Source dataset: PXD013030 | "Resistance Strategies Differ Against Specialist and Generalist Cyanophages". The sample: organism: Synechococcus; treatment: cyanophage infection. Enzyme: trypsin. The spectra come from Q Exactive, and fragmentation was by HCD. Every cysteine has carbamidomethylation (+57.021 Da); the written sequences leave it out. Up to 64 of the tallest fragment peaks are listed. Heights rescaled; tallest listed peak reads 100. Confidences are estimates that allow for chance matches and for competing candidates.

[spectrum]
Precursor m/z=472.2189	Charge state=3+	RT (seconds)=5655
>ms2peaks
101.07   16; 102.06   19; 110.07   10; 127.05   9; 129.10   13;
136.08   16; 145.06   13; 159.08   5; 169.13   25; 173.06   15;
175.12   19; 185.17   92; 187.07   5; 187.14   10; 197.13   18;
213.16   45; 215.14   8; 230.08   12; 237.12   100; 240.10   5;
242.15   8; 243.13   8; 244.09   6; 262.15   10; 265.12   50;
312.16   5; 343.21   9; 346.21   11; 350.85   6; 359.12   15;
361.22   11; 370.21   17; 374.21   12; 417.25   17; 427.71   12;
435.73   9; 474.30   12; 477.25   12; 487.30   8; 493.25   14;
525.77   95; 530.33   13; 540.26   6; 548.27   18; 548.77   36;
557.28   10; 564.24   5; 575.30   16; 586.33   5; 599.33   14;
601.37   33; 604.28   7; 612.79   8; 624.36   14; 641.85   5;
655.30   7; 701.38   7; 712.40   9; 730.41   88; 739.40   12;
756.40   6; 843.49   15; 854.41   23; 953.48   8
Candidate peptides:
1) DGEQDMHQLVSR: firm, 99%
Mods: none
Monoisotopic mass: 1413.6307 Da
Intensity explained: 21%
Bond coverage: 9 of 11
Order not shown by the fragments: D1-G2, H7-Q8
Fragment matches: 101.07 = Imm-Q | 102.06 = Imm-E | 110.07 = Imm-H | 145.06 = a2 | 173.06 = b2 | 175.12 = y1 | 262.15 = y2 | 343.21 = y3-H2O | 361.22 = y3 | 370.21 = y6^2+ | 435.73 = y7^2+ | 474.30 = y4 | 493.25 = y8^2+ | 548.27 = y9-H2O^2+ | 548.77 = y9-NH3^2+ | 557.28 = y9^2+ | 612.79 = y10-H2O^2+
Probable second peptide in the scan: TYVPVDDHIAQR (3+, m/z 471.91): 265.12 = b2 | 374.21 = y3 | 487.30 = y4 | 624.36 = y5 | 854.41 = y7 | 953.48 = y8